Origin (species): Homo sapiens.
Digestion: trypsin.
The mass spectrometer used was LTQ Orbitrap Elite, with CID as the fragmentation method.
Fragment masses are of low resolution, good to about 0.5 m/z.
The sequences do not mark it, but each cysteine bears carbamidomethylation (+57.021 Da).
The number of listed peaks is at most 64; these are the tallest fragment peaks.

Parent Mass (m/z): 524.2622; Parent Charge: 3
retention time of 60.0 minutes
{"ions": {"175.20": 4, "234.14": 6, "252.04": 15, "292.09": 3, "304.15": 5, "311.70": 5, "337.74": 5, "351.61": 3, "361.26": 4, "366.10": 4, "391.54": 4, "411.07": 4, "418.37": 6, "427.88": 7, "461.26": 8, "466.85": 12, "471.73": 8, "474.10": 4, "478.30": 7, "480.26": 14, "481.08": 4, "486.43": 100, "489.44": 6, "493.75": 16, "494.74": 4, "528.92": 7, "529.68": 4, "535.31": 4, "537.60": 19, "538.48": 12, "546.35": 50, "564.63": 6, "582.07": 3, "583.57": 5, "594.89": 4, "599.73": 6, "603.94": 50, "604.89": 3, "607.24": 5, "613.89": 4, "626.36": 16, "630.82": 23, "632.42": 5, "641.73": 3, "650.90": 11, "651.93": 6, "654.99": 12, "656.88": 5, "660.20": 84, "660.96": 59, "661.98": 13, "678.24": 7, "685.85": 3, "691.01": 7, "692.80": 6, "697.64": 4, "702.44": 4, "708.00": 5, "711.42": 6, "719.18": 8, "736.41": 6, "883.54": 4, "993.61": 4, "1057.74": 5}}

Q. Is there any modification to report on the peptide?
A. Negative.

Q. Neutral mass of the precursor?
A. First m/z − 1.00728, then × 3: 1569.765 Da.

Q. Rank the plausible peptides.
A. GGHLDQQVEEFRR, 0.99

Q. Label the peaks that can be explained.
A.
y(1) 175.20
b(3)-H2O 234.14
b(3) 252.04
y(3)-NH3 461.26
y(3) 478.30
b(5) 480.26
b(5) M+1 481.08
y(11)+++ 486.43
y(8)++ 546.35
y(9)++ 603.94
y(4) 607.24
y(10)++ 660.20

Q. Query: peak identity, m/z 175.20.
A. The peak at m/z 175.20 belongs to y(1), i.e. the last residue (R), charge 1+.

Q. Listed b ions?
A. b3 and b5.

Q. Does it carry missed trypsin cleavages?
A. 1, after R12.

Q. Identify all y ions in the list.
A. y1, y3, y4, y8, y9, y10 and y11.